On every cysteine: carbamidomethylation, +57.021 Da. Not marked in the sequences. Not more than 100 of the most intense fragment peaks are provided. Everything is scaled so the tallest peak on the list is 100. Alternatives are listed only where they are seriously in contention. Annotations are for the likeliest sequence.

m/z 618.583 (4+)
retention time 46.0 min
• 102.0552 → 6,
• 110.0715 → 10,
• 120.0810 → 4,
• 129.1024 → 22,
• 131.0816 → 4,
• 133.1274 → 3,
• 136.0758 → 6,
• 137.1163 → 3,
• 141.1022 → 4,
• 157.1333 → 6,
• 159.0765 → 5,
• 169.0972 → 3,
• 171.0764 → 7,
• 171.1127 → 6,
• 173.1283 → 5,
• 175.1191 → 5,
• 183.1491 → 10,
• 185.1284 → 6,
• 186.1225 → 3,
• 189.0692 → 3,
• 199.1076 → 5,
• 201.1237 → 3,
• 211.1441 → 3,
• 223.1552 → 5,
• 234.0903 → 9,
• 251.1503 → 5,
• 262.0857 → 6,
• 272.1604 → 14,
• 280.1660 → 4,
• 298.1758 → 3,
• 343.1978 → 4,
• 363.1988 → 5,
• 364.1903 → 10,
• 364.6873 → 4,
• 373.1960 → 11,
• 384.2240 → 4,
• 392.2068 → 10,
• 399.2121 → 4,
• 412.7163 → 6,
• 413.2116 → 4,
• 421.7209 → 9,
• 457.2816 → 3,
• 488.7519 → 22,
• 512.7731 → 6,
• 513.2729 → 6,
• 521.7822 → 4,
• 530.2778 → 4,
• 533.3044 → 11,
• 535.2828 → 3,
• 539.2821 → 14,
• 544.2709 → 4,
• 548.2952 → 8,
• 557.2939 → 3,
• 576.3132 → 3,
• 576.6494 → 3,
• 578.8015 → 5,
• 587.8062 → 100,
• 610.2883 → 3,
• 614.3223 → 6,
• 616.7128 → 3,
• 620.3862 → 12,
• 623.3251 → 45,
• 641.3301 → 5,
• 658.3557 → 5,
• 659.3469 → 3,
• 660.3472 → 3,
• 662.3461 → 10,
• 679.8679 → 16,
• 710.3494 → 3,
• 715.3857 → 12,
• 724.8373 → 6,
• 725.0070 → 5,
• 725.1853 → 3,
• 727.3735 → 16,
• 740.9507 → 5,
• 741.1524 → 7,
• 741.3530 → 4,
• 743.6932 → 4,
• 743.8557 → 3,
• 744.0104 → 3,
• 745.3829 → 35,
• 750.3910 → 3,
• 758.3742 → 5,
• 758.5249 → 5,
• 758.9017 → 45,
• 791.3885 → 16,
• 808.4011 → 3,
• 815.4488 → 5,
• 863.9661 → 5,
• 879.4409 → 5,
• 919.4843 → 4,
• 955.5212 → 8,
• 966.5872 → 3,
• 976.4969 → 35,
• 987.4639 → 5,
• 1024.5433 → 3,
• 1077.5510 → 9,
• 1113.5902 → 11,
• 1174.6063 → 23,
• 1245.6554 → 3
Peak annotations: 102.0552: imm(E), 131.0816: int(SA-CO), 141.1022: int(AP-CO), 157.1333: int(AL-CO), 159.0765: int(SA), 169.0972: int(AP), 171.1127: int(GL), 173.1283: int(TV-CO), 175.1191: y1, 183.1491: int(PI-CO), 185.1284: int(AL), 186.1225: int(GK), 199.1076: int(PT), 201.1237: int(TV), 211.1441: int(PI), 272.1604: int(ISA), 280.1660: int(SPI-H2O), 298.1758: int(SPI), 343.1978: int(SALA), 363.1988: y3, 364.1903: b7-H2O++, 373.1960: b7++, 384.2240: int(PTGK), 392.2068: y11+++, 412.7163: b8-H2O++, 413.2116: b8-NH3++, 421.7209: b8++, 457.2816: b4, 488.7519: y9++, 512.7731: b10-H2O++, 513.2729: b10-H2O++ M+1, 521.7822: b10++, 530.2778: y10-H2O++, 533.3044: y5, 539.2821: y10++, 548.2952: b11-H2O++, 557.2939: b11++, 576.3132: y17+++, 576.6494: y17+++ M+1, 578.8015: y11-H2O++, 587.8062: y11++, 614.3223: prec-NH3++++, 623.3251: y12++, 641.3301: b6-NH3, 658.3557: b6, 662.3461: y6, 679.8679: y13++, 715.3857: y14++, 727.3735: b7-H2O, 745.3829: b7, 750.3910: y15-NH3++, 758.9017: y15++, 791.3885: y7, 815.4488: y16++, 863.9661: y17++, 919.4843: y8, 955.5212: b9, 976.4969: y9, 1024.5433: b10-H2O, 1077.5510: y10, 1113.5902: b11, 1174.6063: y11
Best hit: KTVQSNSPISALAPTGKEEGLSTR (confident, 99%)
Explained intensity: 78%
Bonds covered: 17 of 23
Protein: Vesicle-associated membrane protein-associated protein B/C (VAPB, O95292)
Residues: 200-223
Precursor neutral mass: 2470.303 Da
Order taken from the database: K1-Q4, S5-N6, G20-L21, S22-T23

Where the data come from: Sample origin: Homo sapiens. Enzyme used for proteolysis: trypsin. Fragmentation: HCD.